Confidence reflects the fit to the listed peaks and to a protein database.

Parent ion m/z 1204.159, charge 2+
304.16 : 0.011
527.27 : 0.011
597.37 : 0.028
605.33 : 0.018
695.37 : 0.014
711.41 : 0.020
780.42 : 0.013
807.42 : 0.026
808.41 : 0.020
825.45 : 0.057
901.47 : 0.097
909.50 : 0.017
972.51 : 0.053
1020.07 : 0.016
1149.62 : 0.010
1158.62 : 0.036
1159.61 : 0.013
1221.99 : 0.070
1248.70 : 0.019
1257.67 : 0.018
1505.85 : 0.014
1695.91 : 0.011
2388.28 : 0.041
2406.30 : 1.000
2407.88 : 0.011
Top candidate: LAGELLNNPVQVSVAPQATTVER at M+1 (90%)
Observed mass: 2406.303 Da (M+1 peak)
Residues the ladder does not order: L1-L6, P9-Q11, S13-V14, P16-A18, T19-V21, E22-R23
Peak assignments:
* 2406.30 = parent
* 901.47 = y8
* 825.45 = b8
* 972.51 = y9
* 1158.62 = y11
* 597.37 = b6
* 807.42 = b8-18
* 808.41 = b8-17
* 711.41 = b7
* 1248.70 = b12
* 605.33 = y5
* 1257.67 = y12
* 1505.85 = b15
* 304.16 = y2
* 1695.91 = y16
* 1149.62 = b11

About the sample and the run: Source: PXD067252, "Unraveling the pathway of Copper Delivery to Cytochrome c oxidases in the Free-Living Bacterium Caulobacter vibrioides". organism=Caulobacter vibrioides NA1000. Sample conditions: strain: NA1000; material: whole cells. Cleavage enzyme: trypsin. Data acquired on timsTOF Pro.